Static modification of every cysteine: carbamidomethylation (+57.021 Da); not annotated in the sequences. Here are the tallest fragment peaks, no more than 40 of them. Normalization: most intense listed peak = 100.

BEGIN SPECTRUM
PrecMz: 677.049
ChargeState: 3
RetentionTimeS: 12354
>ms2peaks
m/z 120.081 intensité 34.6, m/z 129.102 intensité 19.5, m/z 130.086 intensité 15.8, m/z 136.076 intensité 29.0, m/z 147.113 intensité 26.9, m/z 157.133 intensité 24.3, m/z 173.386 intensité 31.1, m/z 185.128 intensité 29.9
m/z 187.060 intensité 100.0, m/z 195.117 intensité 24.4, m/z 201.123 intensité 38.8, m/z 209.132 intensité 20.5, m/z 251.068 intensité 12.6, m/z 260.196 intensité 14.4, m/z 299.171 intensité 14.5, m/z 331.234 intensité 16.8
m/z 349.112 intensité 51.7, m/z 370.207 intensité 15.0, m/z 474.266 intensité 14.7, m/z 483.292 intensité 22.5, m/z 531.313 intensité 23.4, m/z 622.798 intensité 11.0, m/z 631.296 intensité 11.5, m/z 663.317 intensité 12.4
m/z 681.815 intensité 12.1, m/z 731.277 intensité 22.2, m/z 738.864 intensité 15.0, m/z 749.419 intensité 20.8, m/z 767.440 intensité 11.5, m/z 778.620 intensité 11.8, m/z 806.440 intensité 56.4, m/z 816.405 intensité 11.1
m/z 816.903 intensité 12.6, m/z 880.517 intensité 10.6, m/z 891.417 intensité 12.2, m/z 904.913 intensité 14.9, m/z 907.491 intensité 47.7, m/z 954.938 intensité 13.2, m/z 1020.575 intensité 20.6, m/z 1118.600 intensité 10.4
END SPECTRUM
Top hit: ALLNAIGNLELTGAFAEALK [99%]
Modified residues: none; Calculated monoisotopic mass: 2028.1255 Da; Bonds covered: 12 of 19; Observed mass: 2028.125 Da; Order not fixed by the main ion series: A1-L2, L3-A5, I6-N8, A14-F15, A16-E17
Ion assignments: 147.113 y1, 260.196 y2, 331.234 y3, 531.313 y5, 749.419 y7, 806.440 y8, 907.491 y9, 1020.575 y10, 185.128 b2, 483.292 b5, 767.440 b8, 880.517 b9, 129.102 y1-H2O, 130.086 y1-NH3, 157.133 a2, 299.171 int. LNA, 120.081 immonium F

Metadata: Label-free metaproteomics of stool microbes from healthy volunteers and ulcerative colitis patients, run in parallel with 16S rRNA sequencing, to find proteins differing between the groups. A subset of samples was also enriched with a biotinylated fluorophosphonate probe to profile active serine hydrolases. The digesting enzyme was trypsin. Setup: Orbitrap Fusion, HCD.